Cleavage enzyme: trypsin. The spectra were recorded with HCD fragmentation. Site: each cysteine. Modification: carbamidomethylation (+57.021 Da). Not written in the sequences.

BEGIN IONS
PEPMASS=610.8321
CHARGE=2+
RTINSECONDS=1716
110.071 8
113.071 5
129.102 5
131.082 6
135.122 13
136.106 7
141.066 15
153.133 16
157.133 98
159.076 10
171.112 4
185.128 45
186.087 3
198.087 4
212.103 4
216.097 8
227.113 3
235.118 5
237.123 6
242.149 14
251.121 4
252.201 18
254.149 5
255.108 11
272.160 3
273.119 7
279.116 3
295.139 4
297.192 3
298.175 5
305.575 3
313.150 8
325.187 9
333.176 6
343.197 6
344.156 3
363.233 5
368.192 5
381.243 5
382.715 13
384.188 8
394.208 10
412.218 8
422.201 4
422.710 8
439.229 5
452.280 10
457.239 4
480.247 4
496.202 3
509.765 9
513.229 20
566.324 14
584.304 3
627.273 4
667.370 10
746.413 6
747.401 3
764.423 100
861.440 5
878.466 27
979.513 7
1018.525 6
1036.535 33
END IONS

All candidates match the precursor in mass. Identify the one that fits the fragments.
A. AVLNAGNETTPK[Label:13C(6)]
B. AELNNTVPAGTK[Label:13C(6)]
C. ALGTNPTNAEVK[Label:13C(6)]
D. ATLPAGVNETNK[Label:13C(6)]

(C)
Count of matched b and y ions: 4 for A, 1 for B, 15 for C and 1 for D.

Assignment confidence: firm
Peak labels: 131.082: int GT-CO, 135.122: y1-H2O, 136.106: y1-NH3, 141.066: int GT-H2O, 153.133: y1, 157.133: a2, 159.076: int GT, 171.112: int LG, 185.128: b2, 186.087: int NA, 198.087: int TN-H2O, 212.103: int NP, 216.097: int TN, 242.149: b3, 252.201: y2, 254.149: int LGT-H2O, 255.108: int GTN-H2O, 272.160: int LGT, 273.119: int GTN, 295.139: int TNP-H2O, 313.150: int TNP, 325.187: b4-H2O, 343.197: b4, 363.233: y3-H2O, 381.243: y3, 382.715: y7 2+, 384.188: int PTNA, 439.229: b5-H2O, 452.280: y4, 457.239: b5, 509.765: y10-H2O 2+, 513.229: int PTNAE, 566.324: y5, 667.370: y6, 746.413: y7-H2O, 747.401: y7-NH3, 764.423: y7, 861.440: y8-NH3, 878.466: y8, 979.513: y9, 1018.525: y10-H2O, 1036.535: y10